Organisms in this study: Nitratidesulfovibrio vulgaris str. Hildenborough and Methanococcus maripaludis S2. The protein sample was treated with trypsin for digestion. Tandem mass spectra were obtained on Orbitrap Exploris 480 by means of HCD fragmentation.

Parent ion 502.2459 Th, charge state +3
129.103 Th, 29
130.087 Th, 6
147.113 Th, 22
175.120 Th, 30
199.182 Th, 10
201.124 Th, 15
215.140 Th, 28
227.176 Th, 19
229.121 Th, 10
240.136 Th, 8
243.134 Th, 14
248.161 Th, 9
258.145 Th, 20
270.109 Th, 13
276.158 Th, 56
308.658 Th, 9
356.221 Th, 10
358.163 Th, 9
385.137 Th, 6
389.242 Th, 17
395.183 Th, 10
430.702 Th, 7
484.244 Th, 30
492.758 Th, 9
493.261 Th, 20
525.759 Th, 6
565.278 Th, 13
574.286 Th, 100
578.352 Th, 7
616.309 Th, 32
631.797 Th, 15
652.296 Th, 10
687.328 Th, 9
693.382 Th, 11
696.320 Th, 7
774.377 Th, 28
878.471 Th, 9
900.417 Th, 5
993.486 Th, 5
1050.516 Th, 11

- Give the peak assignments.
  [(147.113, "y1"), (248.161, "y2"), (578.352, "y5"), (693.382, "y6"), (878.471, "y8"), (993.486, "y9"), (1050.516, "y10"), (525.759, "y10^2+"), (574.286, "y11^2+"), (631.797, "y12^2+"), (696.320, "y13^2+"), (243.134, "b2"), (358.163, "b3"), (129.103, "y1-H2O"), (130.087, "y1-NH3"), (565.278, "y11-H2O^2+"), (215.140, "a2"), (270.109, "int DPG"), (385.137, "int DPGD")]

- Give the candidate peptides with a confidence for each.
  IEDPGDGQDTTKTK, probability 99%

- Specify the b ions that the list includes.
  b2 and b3.

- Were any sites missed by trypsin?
  The peptide has 1, after K12.

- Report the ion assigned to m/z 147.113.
  m/z 147.113 is assigned as y1, that is, the last residue (K), charge 1+.

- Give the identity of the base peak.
  The ion y11^2+ gives the peak at m/z 574.286; it corresponds to the last 11 residues (PGDGQDTTKTK), charge 2+.